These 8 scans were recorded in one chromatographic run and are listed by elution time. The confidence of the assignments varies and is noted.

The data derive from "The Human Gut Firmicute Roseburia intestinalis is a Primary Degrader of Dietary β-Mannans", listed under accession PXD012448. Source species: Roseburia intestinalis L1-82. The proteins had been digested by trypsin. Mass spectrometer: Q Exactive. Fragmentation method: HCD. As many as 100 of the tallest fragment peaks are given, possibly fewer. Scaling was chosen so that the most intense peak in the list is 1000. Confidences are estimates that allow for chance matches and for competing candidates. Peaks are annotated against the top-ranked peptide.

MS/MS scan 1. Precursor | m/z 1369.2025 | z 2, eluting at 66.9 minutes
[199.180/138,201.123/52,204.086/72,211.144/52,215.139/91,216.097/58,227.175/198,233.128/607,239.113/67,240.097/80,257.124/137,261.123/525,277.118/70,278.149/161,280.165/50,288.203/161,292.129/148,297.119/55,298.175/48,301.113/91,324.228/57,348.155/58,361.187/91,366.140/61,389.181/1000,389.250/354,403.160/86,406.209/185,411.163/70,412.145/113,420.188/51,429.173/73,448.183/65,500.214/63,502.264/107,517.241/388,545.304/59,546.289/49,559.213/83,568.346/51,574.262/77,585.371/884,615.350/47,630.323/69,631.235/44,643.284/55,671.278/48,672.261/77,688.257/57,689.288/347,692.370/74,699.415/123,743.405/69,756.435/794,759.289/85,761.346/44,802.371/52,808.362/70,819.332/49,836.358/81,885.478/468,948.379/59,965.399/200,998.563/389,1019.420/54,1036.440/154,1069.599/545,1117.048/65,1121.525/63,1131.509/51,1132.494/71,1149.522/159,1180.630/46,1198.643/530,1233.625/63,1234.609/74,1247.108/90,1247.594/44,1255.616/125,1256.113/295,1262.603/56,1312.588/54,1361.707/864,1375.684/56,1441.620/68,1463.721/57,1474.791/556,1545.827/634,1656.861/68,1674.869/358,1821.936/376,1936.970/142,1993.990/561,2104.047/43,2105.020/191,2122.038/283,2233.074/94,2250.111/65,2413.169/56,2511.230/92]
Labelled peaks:
- y2, 288.203
- y3, 389.250
- y5, 585.371
- y6, 699.415
- y7, 756.435
- y8, 885.478
- y9, 998.563
- y10, 1069.599
- y11, 1198.643
- y12, 1361.707
- y13, 1474.791
- y14, 1545.827
- y15, 1674.869
- y16, 1821.936
- y17, 1936.970
- y18, 1993.990
- y19, 2122.038
- y20, 2250.111
- y21, 2413.169
- y22^2, 1255.616
- b2, 227.175
- b3, 324.228
- b5, 615.350
- b6, 743.405
- b11, 1262.603
- b12, 1375.684
- y5-NH3, 568.346
- y11-H2O, 1180.630
- y15-H2O, 1656.861
- y19-H2O, 2104.047
- y19-NH3, 2105.020
- y20-NH3, 2233.074
- y20-NH3^2, 1117.048
- y22-NH3^2, 1247.108
- a2, 199.180
- a11, 1234.609
- int VT, 201.123
- int LP, 211.144
- int TI, 215.139
- int PY-CO, 233.128
- int QQ, 257.124
- int PY, 261.123
- int FE, 277.118
- int PVT-H2O, 280.165
- int YQ, 292.129
- int PVT, 298.175
- int QGD, 301.113
- int FEA, 348.155
- int PYQ, 389.181
- int YQQ, 420.188
- int QQGD, 429.173
- int QGDF, 448.183
- int LPYQ, 502.264
- int PYQQ, 517.241
- int PYQQG, 574.262
- int PYQQGD, 689.288
- y22^2 13C, 1256.113
Peptide: ILPYQQGDFEALYEALEGNPVTIR at M+1 (prob. 99%)
Molecular formula: C125H190N30O39
Calculated mass: 2735.3806 Da

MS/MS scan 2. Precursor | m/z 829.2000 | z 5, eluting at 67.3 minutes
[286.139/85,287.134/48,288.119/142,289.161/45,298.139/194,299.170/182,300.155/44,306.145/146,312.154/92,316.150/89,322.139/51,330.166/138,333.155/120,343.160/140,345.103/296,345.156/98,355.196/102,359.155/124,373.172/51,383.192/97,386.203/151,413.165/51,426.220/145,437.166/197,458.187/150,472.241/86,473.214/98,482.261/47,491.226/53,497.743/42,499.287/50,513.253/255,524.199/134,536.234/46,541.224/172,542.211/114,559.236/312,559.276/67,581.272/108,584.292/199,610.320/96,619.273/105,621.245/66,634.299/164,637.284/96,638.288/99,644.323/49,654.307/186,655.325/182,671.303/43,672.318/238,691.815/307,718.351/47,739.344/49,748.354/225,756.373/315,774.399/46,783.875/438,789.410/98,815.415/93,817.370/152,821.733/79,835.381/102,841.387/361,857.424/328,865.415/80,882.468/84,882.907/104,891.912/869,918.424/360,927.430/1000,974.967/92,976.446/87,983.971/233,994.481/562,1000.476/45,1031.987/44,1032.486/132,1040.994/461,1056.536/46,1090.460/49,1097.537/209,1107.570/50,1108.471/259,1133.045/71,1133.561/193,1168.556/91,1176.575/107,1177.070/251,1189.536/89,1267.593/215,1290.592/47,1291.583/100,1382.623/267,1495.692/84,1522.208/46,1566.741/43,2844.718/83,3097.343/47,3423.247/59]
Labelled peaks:
- y2, 289.161
- y3, 426.220
- y4, 513.253
- y5, 584.292
- y6, 655.325
- y7, 756.373
- y8, 857.424
- y9, 994.481
- y9^2, 497.743
- y10, 1107.570
- y11, 1267.593
- y11^2, 634.299
- y12, 1382.623
- y12^2, 691.815
- y13, 1495.692
- y13^2, 748.354
- y14, 1566.741
- y14^2, 783.875
- y15^2, 841.387
- y16^2, 891.912
- y17^2, 927.430
- y18^2, 983.971
- y19^2, 1040.994
- y20^2, 1097.537
- y21^2, 1133.045
- y22^2, 1176.575
- b3, 330.166
- b5, 559.236
- b6, 672.318
- b7, 835.381
- b10, 1108.471
- y7-NH3, 739.344
- y16-H2O^2, 882.907
- y17-H2O^2, 918.424
- y18-H2O^2, 974.967
- y19-H2O^2, 1031.987
- y19-NH3^2, 1032.486
- b3-H2O, 312.154
- b5-H2O, 541.224
- b5-NH3, 542.211
- b6-H2O, 654.307
- b7-H2O, 817.370
- b10-H2O, 1090.460
- b11-H2O, 1189.536
- b12-H2O, 1290.592
- a6, 644.323
- int QSA, 287.134
- int ATD, 288.119
- int TDV-H2O, 298.139
- int AIN, 299.170
- int DAI, 300.155
- int TFG, 306.145
- int TDV, 316.150
- int YGT, 322.139
- int GFQ, 333.155
- int IDN, 343.160
- int DND, 345.103
- int ATDA, 359.155
- int GTDV, 373.172
- int SAIN, 386.203
- int YGTD, 437.166
- int IDND, 458.187
- y22^2 13C, 1177.070
Peptide: TIDNDIYGTDVTFGFQSAINIATDAIDC[+57.0215]IHTTAASHNR at M+3 (prob. 98%)
Molecular formula: C177H272N50O63S
Calculated mass: 4137.9338 Da

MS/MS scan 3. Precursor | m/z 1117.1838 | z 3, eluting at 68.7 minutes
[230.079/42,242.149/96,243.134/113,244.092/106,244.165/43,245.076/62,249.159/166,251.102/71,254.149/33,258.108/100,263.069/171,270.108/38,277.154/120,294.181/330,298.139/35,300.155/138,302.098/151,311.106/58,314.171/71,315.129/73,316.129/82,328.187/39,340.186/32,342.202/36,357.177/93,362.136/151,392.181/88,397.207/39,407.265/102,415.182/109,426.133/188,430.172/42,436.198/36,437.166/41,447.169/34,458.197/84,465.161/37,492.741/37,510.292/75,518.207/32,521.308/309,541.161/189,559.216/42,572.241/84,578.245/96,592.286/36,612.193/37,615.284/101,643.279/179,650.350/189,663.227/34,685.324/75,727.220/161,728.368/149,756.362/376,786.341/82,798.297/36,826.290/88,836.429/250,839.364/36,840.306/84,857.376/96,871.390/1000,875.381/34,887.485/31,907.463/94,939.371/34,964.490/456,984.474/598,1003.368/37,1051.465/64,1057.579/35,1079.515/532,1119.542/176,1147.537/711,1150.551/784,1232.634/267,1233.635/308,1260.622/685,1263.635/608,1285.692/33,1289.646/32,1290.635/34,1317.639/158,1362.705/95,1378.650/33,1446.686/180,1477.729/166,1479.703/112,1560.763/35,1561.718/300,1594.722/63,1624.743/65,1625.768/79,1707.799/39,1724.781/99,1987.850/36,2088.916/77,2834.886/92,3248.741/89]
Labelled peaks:
- y2, 294.181
- y3, 407.265
- y4, 521.308
- y5, 650.350
- y6, 836.429
- y7, 907.463
- y8, 964.490
- y9, 1079.515
- y10, 1150.551
- y11, 1263.635
- y12, 1362.705
- y13, 1477.729
- y18, 2088.916
- b4, 458.197
- b5, 572.241
- b6, 643.279
- b7, 756.362
- b8, 871.390
- b8^2, 436.198
- b9, 984.474
- b9^2, 492.741
- b10, 1147.537
- b11, 1260.622
- b12, 1317.639
- b13, 1446.686
- b14, 1561.718
- b15, 1724.781
- y2-NH3, 277.154
- y14-CH4SO, 1560.763
- a6, 615.284
- a7, 728.368
- a10, 1119.542
- a12, 1289.646
- int DN, 230.079
- int EN, 244.092
- int ED, 245.076
- int M[+15.9949]D, 263.069
- int AID, 300.155
- int GED, 302.098
- int YM[+15.9949], 311.106
- int ADGA, 315.129
- int WE, 316.129
- int DVL, 328.187
- int IDL, 342.202
- int ENI, 357.177
- int M[+15.9949]DV, 362.136
- int DLY, 392.181
- int IGED, 415.182
- int DYM[+15.9949], 426.133
- int WEN, 430.172
- int GEDY, 465.161
- int DYM[+15.9949]D, 541.161
Peptide: ADRDNAIDLYIGEDYM[+15.9949]DVLADGAWENIFK at M+1 (prob. 99%)
Molecular formula: C148H218N36O51S
Calculated mass: 3347.5292 Da

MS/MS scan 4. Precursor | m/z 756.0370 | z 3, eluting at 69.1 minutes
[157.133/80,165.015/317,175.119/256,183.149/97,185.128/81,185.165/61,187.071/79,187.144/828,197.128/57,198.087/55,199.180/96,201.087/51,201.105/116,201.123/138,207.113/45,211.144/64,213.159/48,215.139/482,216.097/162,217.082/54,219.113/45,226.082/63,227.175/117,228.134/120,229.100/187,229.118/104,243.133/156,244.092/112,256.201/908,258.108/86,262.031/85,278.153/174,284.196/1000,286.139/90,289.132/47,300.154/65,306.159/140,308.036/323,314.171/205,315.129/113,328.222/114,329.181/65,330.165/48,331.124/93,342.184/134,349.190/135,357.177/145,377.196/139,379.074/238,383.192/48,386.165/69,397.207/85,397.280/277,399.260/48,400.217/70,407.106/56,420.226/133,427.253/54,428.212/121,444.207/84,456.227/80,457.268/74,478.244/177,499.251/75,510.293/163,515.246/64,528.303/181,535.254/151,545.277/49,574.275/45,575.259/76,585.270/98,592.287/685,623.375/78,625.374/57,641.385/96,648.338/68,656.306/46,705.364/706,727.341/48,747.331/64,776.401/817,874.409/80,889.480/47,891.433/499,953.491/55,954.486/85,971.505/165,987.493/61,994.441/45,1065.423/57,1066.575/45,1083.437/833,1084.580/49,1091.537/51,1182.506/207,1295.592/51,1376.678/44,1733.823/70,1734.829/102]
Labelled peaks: no assignments
Peptide: no reliable match

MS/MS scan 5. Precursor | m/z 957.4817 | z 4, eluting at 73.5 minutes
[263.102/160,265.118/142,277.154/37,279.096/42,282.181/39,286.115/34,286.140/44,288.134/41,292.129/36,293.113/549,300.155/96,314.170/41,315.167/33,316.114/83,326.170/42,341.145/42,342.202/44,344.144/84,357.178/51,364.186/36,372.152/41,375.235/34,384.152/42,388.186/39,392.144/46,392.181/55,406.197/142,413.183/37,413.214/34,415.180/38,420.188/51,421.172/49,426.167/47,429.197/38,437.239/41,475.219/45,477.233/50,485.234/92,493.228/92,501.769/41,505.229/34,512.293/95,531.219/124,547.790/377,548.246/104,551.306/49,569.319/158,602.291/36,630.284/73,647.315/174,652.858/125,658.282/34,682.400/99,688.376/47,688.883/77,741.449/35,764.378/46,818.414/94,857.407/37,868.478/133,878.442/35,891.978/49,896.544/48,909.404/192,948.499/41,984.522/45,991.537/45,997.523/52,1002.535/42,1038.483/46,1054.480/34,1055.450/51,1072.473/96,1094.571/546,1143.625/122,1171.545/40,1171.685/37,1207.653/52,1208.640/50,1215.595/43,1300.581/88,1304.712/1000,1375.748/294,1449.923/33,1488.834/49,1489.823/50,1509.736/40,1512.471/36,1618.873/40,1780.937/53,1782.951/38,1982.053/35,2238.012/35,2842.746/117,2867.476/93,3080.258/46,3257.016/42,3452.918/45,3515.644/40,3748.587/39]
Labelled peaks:
- y3, 375.235
- y4, 512.293
- y5, 569.319
- y6, 682.400
- y7, 868.478
- y8, 997.523
- y9, 1094.571
- y9^2, 547.790
- y10, 1207.653
- y11, 1304.712
- y11^2, 652.858
- y12, 1375.748
- y12^2, 688.376
- y13, 1488.834
- y15, 1780.937
- b4, 420.188
- b5, 548.246
- b6, 647.315
- b8, 909.404
- b9, 1072.473
- b10, 1171.545
- b11, 1300.581
- y5-H2O, 551.306
- b3-H2O, 288.134
- b5-NH3, 531.219
- b6-NH3, 630.284
- b9-NH3, 1055.450
- int FD, 263.102
- int YE-CO, 265.118
- int IY, 277.154
- int DY, 279.096
- int IAP, 282.181
- int GNN, 286.115
- int YE, 293.113
- int ELG, 300.155
- int EIA, 314.170
- int VEL, 342.202
- int SIY, 364.186
- int IYE-H2O, 388.186
- int YVE, 392.181
- int IYE, 406.197
- int PEW, 413.183
- int ANQV, 413.214
- int FDY, 426.167
- int PLPE, 437.239
- int YEIA, 477.233
- int SIYE, 493.228
- y12^2 13C, 688.883
Peptide: FSANQVFDYVELGNNFSIYEIAPLPEWIGHSIR at M+1 (prob. 85%); FSANQVFDYVELGN[+0.9840]NFSIYEIAPLPEWIGHSIR (prob. 5%); FSANQVFDYVELGNN[+0.9840]FSIYEIAPLPEWIGHSIR (prob. 5%)
Either deamidation, or the instrument picked a heavier isotope.
Molecular formula: C179H257N43O51
Calculated mass: 3824.8839 Da

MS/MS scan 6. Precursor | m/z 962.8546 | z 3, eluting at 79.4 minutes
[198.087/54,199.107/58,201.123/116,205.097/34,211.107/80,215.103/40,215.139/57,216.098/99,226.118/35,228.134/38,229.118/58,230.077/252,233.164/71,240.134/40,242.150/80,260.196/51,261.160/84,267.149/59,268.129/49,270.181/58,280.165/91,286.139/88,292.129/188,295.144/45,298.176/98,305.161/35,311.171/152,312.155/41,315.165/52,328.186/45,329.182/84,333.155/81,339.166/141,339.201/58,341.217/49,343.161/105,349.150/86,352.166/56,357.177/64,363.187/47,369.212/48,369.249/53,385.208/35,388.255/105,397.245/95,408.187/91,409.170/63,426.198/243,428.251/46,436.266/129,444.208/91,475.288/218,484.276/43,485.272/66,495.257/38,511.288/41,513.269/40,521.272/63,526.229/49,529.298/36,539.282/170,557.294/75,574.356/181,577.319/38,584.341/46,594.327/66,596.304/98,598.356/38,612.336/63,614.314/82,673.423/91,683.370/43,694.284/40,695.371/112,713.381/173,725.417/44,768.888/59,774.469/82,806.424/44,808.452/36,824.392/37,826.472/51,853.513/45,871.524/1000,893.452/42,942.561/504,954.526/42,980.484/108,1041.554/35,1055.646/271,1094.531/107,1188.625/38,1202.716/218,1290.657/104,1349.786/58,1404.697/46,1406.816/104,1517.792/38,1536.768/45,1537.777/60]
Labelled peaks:
- y2, 260.196
- y4, 388.255
- y5, 475.288
- y6, 574.356
- y7, 673.423
- y8, 774.469
- y9, 871.524
- y9^2, 436.266
- y10, 942.561
- y11, 1055.646
- y12, 1202.716
- y13, 1349.786
- y14, 1406.816
- b2, 229.118
- b3, 286.139
- b4, 357.177
- b5, 444.208
- b6, 557.294
- b7, 614.314
- b8, 713.381
- b9, 826.472
- b10, 954.526
- b11, 1041.554
- b12, 1188.625
- b15, 1536.768
- y9-H2O, 853.513
- b2-H2O, 211.107
- b3-H2O, 268.129
- b4-H2O, 339.166
- b5-H2O, 426.198
- b6-H2O, 539.282
- b7-H2O, 596.304
- b8-H2O, 695.371
- b9-H2O, 808.452
- a2, 201.123
- a4, 329.182
- a6, 529.298
- int QS-H2O, 198.087
- int PT, 199.107
- int GF, 205.097
- int QS, 216.098
- int VGA, 228.134
- int FL-CO, 233.164
- int IQ, 242.150
- int FL, 261.160
- int FF-CO, 267.149
- int LGV, 270.181
- int PTV-H2O, 280.165
- int YQ, 292.129
- int FF, 295.144
- int PTV, 298.176
- int VGAS, 315.165
- int QGF, 333.155
- int VIQ, 341.217
- int YQG, 349.150
- int GFF, 352.166
- int APTV, 369.212
- int PTVV, 397.245
- int VIQS, 428.251
- int PTVVS, 484.276
- int QSFY, 526.229
- b15 13C, 1537.777
Peptide: EVGASLGVIQSFYQGFFLAPTVVSGALK at M+1 (prob. 98%)
Molecular formula: C136H209N31O38
Calculated mass: 2884.5375 Da

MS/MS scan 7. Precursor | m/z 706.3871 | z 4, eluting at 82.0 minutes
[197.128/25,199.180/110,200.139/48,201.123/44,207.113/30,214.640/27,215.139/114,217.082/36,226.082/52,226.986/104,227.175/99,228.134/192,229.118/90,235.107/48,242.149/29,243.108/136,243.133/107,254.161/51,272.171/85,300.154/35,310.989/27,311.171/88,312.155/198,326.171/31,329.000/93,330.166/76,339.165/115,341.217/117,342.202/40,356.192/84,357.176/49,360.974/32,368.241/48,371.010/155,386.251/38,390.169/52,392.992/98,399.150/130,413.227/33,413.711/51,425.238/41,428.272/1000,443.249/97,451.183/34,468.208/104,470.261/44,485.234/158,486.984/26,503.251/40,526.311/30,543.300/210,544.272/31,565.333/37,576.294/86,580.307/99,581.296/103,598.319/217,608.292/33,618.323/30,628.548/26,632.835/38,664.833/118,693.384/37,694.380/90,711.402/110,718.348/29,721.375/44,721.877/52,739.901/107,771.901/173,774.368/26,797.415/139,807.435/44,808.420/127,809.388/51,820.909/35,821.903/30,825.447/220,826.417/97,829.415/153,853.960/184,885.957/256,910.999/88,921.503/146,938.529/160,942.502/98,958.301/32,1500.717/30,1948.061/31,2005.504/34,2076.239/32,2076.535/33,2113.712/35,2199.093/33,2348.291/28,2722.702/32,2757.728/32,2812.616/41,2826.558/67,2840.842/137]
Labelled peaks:
- y3, 428.272
- y3^2, 214.640
- y4, 543.300
- y7, 826.417
- y7^2, 413.711
- y10^2, 608.292
- y11^2, 664.833
- y12^2, 721.375
- y13^2, 771.901
- y14^2, 829.415
- y15^2, 885.957
- y16^2, 942.502
- b2, 243.108
- b3, 356.192
- b4, 485.234
- b5, 598.319
- b6, 711.402
- b7, 825.447
- b8, 938.529
- y7-NH3, 809.388
- y10-CH4SO^2, 576.294
- y11-CH4SO^2, 632.835
- y13-CH4SO^2, 739.901
- y14-CH4SO^2, 797.415
- y15-CH4SO^2, 853.960
- b2-NH3, 226.082
- b3-NH3, 339.165
- b4-NH3, 468.208
- b5-H2O, 580.307
- b5-NH3, 581.296
- b6-NH3, 694.380
- b7-H2O, 807.435
- b7-NH3, 808.420
- b8-NH3, 921.503
- int TL-H2O, 197.128
- int II-CO, 199.180
- int NI-CO, 200.139
- int ID-CO, 201.123
- int TL, 215.139
- int DT, 217.082
- int II, 227.175
- int NI, 228.134
- int ID, 229.118
- int IE, 243.133
- int PR, 254.161
- int IDT-H2O, 312.155
- int IDT, 330.166
- int IIN, 341.217
- int IID, 342.202
- int NIE, 357.176
- int LEM[+15.9949], 390.169
- int PADD, 399.150
- int IIDT, 443.249
- int NIEI, 470.261
- int LLEM[+15.9949], 503.251
- y12^2 13C, 721.877
Peptide: QNIEIINIIIDTLLEM[+15.9949]LPADDPRR at M+1 (prob. 99%)
Molecular formula: C123H209N33O40S
Calculated mass: 2820.5055 Da

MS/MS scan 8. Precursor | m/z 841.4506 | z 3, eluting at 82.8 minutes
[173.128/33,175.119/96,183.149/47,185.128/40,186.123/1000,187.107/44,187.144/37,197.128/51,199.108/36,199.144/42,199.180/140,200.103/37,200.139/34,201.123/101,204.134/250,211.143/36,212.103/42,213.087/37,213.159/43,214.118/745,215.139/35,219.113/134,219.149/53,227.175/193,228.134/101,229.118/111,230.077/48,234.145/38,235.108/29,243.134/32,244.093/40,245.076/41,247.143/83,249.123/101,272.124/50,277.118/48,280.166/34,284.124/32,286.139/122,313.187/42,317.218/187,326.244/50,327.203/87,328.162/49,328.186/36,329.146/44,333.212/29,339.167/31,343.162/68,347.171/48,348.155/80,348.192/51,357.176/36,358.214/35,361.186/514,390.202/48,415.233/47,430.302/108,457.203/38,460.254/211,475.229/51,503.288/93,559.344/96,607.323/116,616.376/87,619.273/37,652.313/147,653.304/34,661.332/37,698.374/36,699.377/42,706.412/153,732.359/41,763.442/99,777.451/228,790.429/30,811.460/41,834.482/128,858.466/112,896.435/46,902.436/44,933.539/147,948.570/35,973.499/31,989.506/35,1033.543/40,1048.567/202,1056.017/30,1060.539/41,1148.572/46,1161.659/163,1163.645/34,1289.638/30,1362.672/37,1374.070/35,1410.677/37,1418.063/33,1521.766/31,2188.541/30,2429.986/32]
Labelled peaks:
- y2, 204.134
- y3, 317.218
- y4, 430.302
- y5, 559.344
- y6, 706.412
- y7, 777.451
- y9, 933.539
- y10, 1048.567
- y11, 1161.659
- b2, 214.118
- b3, 361.186
- b4, 460.254
- b5, 607.323
- b9, 1033.543
- b10, 1148.572
- y2-NH3, 187.107
- a2, 186.123
- int LL-CO, 199.180
- int AQ, 200.103
- int QV-CO, 200.139
- int LD-CO, 201.123
- int VL, 213.159
- int EL-CO, 215.139
- int FA, 219.113
- int VF-CO, 219.149
- int LL, 227.175
- int QV, 228.134
- int LD, 229.118
- int DN, 230.077
- int EL, 243.134
- int VF, 247.143
- int FE-CO, 249.123
- int DGV, 272.124
- int FE, 277.118
- int LDG, 286.139
- int NVL, 327.203
- int AQQ, 328.162
- int VLD, 328.186
- int VDN, 329.146
- int QVD, 343.162
- int FAQ, 347.171
- int AFE, 348.155
- int FEL, 390.202
- int QVDN, 457.203
- int FAQQ, 475.229
- int FELL, 503.288
Peptide: [+57.0215]-GVFVFAQQVDNVLDGVAFELLGK (prob. 75%)